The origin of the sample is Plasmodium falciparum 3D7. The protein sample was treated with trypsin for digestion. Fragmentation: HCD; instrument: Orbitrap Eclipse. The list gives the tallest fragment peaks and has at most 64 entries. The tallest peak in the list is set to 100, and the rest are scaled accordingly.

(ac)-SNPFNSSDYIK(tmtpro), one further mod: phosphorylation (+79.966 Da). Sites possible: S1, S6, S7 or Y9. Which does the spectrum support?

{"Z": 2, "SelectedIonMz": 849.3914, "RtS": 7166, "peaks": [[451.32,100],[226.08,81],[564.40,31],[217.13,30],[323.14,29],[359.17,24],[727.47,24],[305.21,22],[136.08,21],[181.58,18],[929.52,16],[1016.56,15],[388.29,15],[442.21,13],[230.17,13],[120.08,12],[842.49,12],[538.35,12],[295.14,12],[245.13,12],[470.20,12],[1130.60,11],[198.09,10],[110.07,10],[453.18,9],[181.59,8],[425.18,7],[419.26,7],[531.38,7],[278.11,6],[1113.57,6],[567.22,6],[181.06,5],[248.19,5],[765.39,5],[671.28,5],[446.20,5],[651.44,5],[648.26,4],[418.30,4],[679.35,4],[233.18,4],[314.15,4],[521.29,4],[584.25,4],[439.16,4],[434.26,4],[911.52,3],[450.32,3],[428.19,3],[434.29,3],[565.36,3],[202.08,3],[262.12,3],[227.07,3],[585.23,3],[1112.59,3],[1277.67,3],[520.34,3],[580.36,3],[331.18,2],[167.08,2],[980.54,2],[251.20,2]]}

It sits on S1: (ac)-S(ph)NPFNSSDYIK(tmtpro). A fit to y6 at 1016.56, y7 at 1130.60 and y8 at 1277.67 is obtained with S1 and not with S6. The site that agrees with y5 at 929.52, y6 at 1016.56 and y7 at 1130.60 is S1 and not S7. The signal assigned to y3 at 727.47, y5 at 929.52 and y6 at 1016.56 is compatible with S1 and not with Y9.

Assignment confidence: secure, 99%
Fragment matches: [(120.08, "immonium F"), (136.08, "immonium Y"), (202.08, "int NS"), (217.13, "int PF-CO"), (226.08, "b2-H3PO4"), (245.13, "int PF"), (262.12, "int FN"), (305.21, "tag ion"), (323.14, "b3-H3PO4"), (359.17, "int NPF"), (434.29, "y1-NH3"), (446.20, "int PFNS"), (451.32, "y1"), (470.20, "b4-H3PO4"), (564.40, "y2"), (584.25, "b5-H3PO4"), (648.26, "int PFNSSD"), (671.28, "b6-H3PO4"), (679.35, "y9-NH3^2+"), (727.47, "y3"), (842.49, "y4"), (911.52, "y5-H2O"), (929.52, "y5"), (1016.56, "y6"), (1112.59, "y7-H2O"), (1113.57, "y7-NH3"), (1130.60, "y7"), (1277.67, "y8")]